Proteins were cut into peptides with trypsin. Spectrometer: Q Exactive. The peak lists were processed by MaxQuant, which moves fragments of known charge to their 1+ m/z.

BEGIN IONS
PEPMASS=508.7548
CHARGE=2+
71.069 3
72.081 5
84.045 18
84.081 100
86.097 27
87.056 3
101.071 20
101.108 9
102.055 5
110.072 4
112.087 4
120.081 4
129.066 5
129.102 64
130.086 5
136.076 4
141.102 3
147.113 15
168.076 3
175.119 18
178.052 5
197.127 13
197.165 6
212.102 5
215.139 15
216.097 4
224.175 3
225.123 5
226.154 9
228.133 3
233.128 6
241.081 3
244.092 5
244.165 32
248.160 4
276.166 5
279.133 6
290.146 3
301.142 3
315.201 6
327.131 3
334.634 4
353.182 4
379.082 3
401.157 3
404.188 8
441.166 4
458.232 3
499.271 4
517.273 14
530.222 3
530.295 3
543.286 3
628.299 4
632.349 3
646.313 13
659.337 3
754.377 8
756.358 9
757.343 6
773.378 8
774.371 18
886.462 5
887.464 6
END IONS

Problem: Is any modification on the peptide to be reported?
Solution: None to report.

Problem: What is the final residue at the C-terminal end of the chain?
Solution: Residue: arginine (R).

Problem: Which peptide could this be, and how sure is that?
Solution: ELQELNDR
Match probability: 0.99

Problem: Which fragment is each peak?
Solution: E-H2O immonium 84.045; L/I immonium 86.097; N immonium 87.056; Q immonium 101.071; a1 102.055; R-NH3 immonium 112.087; y1 175.119; a2 215.139; b2-H2O 225.123; y2 290.146; b3-H2O 353.182; y3 404.188; y4 517.273; y5-H2O 628.299; y5 646.313; y6-H2O 756.358; y6-NH3 757.343; y6 774.371; y7 887.464

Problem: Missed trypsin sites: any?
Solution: The peptide contains none.

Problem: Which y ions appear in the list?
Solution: y1, y2, y3, y4, y5, y6 and y7.